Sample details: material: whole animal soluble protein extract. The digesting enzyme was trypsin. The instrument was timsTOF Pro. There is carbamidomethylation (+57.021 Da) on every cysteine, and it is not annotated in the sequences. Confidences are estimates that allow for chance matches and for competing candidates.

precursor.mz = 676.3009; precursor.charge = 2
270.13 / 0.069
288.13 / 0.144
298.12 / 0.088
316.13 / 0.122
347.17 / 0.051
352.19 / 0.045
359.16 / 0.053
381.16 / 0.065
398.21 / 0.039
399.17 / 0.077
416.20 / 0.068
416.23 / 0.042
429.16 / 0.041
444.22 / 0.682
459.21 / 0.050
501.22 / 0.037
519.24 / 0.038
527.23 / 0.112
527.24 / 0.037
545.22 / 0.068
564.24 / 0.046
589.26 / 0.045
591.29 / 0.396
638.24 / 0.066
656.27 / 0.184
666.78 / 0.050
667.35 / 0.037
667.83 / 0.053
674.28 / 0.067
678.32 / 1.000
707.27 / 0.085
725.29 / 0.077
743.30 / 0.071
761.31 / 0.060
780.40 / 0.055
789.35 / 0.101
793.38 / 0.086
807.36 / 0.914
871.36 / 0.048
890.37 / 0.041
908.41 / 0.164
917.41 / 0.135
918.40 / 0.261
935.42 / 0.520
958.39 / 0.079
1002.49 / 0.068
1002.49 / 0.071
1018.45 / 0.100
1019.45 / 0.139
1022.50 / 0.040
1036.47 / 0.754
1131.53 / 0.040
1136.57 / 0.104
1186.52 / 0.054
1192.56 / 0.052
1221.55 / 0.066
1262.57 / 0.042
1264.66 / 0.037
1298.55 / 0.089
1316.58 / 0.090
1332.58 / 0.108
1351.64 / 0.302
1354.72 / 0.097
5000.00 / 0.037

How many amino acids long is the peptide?
11 residues.

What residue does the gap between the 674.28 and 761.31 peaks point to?
The spacing of 87.03 matches serine (S), whose residue mass is 87.03.

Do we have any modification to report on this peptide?
No, none to report.

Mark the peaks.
{"y3 +DGR": 347.17, "y4 +P": 444.22, "y5 +F": 591.29, "y6 +S": 678.32, "y7 +E": 807.36, "y8 +Q": 935.42, "y9 +T": 1036.47, "b2 +EW": 316.13, "b5 +TQE": 674.28, "b6 +S": 761.31, "y7-H2O": 789.35, "y8-H2O": 917.41, "y8-NH3": 918.40, "y8-H2O^2+": 459.21, "y9-H2O": 1018.45, "y9-NH3": 1019.45, "b2-H2O": 298.12, "b3-H2O": 399.17, "b4-H2O": 527.23, "b5-H2O": 656.27, "b6-H2O": 743.30, "b7-H2O": 890.37, "a2": 288.13, "internal TQE": 359.16, "internal WTQ": 416.20}

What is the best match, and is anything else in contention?
EWTQESFPDGR (prob. 99%)

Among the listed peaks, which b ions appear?
b2, b5 and b6.

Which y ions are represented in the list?
y3, y4, y5, y6, y7, y8 and y9.